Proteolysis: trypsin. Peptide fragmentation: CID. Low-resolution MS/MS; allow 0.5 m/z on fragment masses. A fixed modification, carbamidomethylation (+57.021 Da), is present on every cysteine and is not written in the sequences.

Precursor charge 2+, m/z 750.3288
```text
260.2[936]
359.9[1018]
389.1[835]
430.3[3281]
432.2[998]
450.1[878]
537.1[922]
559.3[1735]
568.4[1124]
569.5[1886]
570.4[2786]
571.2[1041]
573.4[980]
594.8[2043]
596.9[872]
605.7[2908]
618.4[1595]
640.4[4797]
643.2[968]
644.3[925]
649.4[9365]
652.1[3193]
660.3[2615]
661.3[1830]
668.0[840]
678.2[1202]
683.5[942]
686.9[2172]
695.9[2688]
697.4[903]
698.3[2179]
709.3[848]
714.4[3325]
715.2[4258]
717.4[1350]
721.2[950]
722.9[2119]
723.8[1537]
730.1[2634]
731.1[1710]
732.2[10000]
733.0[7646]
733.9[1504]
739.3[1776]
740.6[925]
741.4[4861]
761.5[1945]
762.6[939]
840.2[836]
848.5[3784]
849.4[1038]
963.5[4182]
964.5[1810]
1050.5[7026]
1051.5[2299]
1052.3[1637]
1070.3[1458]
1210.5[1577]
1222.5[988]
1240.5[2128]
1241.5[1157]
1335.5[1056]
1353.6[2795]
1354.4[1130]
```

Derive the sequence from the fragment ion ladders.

The neutral mass calculated from the precursor m/z 750.3288 and charge 2+ is 1498.643 Da.

For the y series, read from the C-terminus and start from water plus a proton (19.018):
y2 260.2: +241.2 = maybe K/Q + L/I; order not shown
y4 430.3: +170.1 = maybe A + V, or G + L/I; order not shown
y5 559.3: +129.0 = E
y6 660.3: +101.0 = T
y7 761.5: +101.2 = T
y8 848.5: +87.0 = S
y9 963.5: +115.0 = D
y10 1050.5: +87.0 = S
y11 1210.5: +160.0 = C(+57.02)
Spacing between the final y ion and MH+: 289.2 = maybe C(+57.02) + E; order not shown

b series read N-terminus first; origin at a proton (1.007):
b? 450.1: +449.1 = residues left unassigned
b? 537.1: +87.0 = S
b? 652.1: +115.0 = D
b? 739.3: +87.2 = S
b? 840.2: +100.9 = T
b? 1070.3: +230.1 = maybe D + D, or E + T, or M + V; order not shown
b? 1240.5: +170.2 = maybe A + V, or G + L/I; order not shown
b? 1353.6: +113.1 = L/I
From the last b ion to the whole peptide (MH+, less water): 128.0 = K/Q

These steps get as far as [289.2 Da]CSDSTTE[170.2 Da]L(K/Q), leaving the gaps open. Mass does not tell L from I, so L stands for either.

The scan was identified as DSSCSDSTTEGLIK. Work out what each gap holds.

The gap of 289.2 is DSS, calculated 289.091.
The gap of 170.2 is GL, calculated 170.106.
Total: 1498.646 Da calculated, 1498.643 Da from the precursor.

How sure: firm, 99%
Labelled peaks:
| m/z | ion |
|---|---|
| 260.2 | y2 |
| 430.3 | y4 |
| 559.3 | y5 |
| 660.3 | y6 |
| 761.5 | y7 |
| 848.5 | y8 |
| 963.5 | y9 |
| 1050.5 | y10 |
| 1210.5 | y11 |
| 649.4 | y12 2+ |
| 450.1 | b4 |
| 537.1 | b5 |
| 652.1 | b6 |
| 739.3 | b7 |
| 840.2 | b8 |
| 1070.3 | b10 |
| 1240.5 | b12 |
| 1353.6 | b13 |
| 640.4 | y12-H2O 2+ |
| 432.2 | b4-H2O |
| 721.2 | b7-H2O |
| 1222.5 | b12-H2O |
| 1335.5 | b13-H2O |
| 741.4 | p-H2O 2+ |
| 762.6 | y7 iso1 |
| 849.4 | y8 iso1 |
| 964.5 | y9 iso1 |
| 1051.5 | y10 iso1 |
| 1241.5 | b12 iso1 |
| 1354.4 | b13 iso1 |